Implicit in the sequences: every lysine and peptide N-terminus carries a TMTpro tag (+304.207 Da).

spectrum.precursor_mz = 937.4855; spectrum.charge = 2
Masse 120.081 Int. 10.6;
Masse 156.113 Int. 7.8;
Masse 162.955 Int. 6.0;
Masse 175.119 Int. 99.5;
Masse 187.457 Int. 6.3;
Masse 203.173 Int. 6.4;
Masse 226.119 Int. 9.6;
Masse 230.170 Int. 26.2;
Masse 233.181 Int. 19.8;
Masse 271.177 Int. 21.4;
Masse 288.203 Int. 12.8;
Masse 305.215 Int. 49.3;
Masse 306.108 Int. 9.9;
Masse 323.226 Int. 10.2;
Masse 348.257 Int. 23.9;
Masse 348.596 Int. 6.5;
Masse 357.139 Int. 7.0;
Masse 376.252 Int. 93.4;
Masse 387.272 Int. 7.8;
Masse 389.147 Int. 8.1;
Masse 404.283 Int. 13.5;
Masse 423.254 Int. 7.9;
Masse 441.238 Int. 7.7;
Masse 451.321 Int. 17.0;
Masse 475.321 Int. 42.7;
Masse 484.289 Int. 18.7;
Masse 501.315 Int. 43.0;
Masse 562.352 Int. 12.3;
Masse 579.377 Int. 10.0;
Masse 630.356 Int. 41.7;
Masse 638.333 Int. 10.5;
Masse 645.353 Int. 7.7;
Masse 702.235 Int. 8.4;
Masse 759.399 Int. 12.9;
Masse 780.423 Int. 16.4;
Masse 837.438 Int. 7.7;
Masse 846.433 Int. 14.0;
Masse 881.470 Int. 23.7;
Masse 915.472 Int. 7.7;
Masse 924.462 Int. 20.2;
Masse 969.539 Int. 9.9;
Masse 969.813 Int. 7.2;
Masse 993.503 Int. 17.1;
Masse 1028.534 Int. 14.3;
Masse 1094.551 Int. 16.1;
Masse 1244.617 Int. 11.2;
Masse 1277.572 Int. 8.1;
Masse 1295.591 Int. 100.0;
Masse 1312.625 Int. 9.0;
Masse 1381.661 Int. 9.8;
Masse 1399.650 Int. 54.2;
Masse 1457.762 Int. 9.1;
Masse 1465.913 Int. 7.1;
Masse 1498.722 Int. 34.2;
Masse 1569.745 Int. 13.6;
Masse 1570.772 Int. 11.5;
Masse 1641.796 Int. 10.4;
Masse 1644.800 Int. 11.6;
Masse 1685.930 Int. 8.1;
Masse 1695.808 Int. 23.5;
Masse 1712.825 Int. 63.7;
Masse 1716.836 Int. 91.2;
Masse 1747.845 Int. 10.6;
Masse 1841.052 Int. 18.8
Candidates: {"AVSW(+31.99)TFSEENVIR": "90%"}
Modifications: dioxidation on W4 | Calculated mass: 1872.9542 Da | Intensity explained: 61% | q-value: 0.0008 | Source protein: Thioredoxin-related transmembrane protein 2 (Tmx2, Q9D710) | Protein positions: 241-253 | Precursor neutral mass: 1872.956 Da | Residues whose order the peaks leave open: none
Annotated peaks: y10-NH3 = 1295.591; y1 = 175.119; b1 = 376.252; y11 = 1399.650; cleaved tag = 305.215; y4 = 501.315; b2 = 475.321; y5 = 630.356; y12 = 1498.722; a1 = 348.257; b5 = 881.470; y2-NH3 = 271.177; y4-NH3 = 484.289; y8 = 993.503; b4 = 780.423; y9 = 1094.551; b6 = 1028.534; y7 = 846.433; b11-NH3 = 1569.745; y6 = 759.399; y2 = 288.203; b3 = 562.352; b8 = 1244.617; F immonium = 120.081; internal SW(+31.99) = 306.108; y10 = 1312.625; y3 = 387.272

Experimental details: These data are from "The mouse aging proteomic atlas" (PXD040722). Taxonomy: Mus musculus. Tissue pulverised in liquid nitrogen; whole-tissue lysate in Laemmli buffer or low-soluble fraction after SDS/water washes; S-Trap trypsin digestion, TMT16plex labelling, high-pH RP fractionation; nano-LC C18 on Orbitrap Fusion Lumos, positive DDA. Experimental condition: strain: C57BL/6J; genotype: wild type; mixed in run: ages 6, 15, 24 and 30 months. The proteins had been digested by trypsin. The mass spectrometer was Orbitrap Fusion Lumos.